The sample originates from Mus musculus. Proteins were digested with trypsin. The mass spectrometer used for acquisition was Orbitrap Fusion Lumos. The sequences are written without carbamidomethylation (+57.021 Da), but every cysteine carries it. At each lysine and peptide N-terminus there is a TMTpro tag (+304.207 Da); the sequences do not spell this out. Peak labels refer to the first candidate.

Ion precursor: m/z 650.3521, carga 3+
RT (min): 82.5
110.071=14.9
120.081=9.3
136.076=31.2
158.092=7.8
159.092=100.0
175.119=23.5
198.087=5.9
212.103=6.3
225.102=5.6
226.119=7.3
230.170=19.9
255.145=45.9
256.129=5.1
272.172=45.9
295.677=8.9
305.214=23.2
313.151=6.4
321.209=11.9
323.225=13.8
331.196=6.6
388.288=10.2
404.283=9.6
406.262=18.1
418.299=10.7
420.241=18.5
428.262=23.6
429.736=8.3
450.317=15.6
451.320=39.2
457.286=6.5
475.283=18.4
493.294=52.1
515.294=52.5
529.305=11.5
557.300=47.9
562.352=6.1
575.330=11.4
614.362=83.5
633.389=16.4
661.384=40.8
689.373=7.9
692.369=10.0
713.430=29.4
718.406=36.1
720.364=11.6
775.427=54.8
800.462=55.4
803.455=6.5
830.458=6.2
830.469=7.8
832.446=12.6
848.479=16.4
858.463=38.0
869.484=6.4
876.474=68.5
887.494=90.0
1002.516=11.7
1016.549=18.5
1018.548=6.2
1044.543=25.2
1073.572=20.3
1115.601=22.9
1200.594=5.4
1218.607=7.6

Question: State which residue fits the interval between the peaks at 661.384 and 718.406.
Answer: The interval measures 57.022 and matches glycine (G), residue mass 57.021.

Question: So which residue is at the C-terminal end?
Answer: Arginine (R)

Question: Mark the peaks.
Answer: 175.12: y_1, 272.17: y_2, 428.26: y_4, 515.29: y_5, 614.36: y_6, 713.43: y_7, 800.46: y_8, 887.49: y_9, 1073.57: y_10, 406.26: b_1, 493.29: b_2, 661.38: b_4, 718.41: b_5, 775.43: b_6, 876.47: b_7, 158.09: y_1-17, 255.15: y_2-17, 869.48: y_9-18, 720.36: y_15-17(2+), 475.28: b_2-18, 858.46: b_7-18, 1044.54: b_8-18, 1218.61: b_10-18, 562.35: a_3, 633.39: a_4, 848.48: a_7, 226.12: internal PAG, 256.13: internal SPA, 313.15: internal SPAG, 159.09: Imm-W, 305.21: whole tag

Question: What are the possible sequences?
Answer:
1) TSPAGGTWSSVVSGVPR - 99%

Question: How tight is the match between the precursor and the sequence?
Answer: Calculated m/z 650.3519 implies an error of +0.3 ppm.

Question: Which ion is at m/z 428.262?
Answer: m/z 428.262 represents y_4, namely the last 4 residues (GVPR), charge 1+.

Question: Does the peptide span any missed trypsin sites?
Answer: There are none.